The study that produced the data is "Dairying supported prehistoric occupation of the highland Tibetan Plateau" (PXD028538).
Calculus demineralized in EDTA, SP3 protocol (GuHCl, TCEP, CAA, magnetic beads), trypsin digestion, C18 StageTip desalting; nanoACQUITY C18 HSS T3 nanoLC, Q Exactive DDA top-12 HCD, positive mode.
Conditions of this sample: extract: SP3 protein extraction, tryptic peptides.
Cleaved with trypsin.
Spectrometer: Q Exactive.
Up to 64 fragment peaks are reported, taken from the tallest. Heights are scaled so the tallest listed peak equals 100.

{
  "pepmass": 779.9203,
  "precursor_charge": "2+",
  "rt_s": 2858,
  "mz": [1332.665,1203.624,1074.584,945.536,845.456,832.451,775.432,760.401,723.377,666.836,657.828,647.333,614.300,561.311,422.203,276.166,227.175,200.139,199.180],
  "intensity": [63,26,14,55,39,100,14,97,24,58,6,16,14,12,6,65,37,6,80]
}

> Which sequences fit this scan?
LIQ[Deamidated]EELGKQ[Deamidated]LETR
ID confidence: 0.99

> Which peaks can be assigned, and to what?
832.451 y7
199.180 a2
276.166 y2
1332.665 y11
666.836 y11^2
945.536 y8
227.175 b2
1203.624 y10
723.377 y12^2
647.333 y5
1074.584 y9
614.300 b5
775.432 y6
657.828 y11-H2O^2

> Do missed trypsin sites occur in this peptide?
Missed after K8; count 1.

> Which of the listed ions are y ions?
y2, y5, y6, y7, y8, y9, y10, y11 and y12.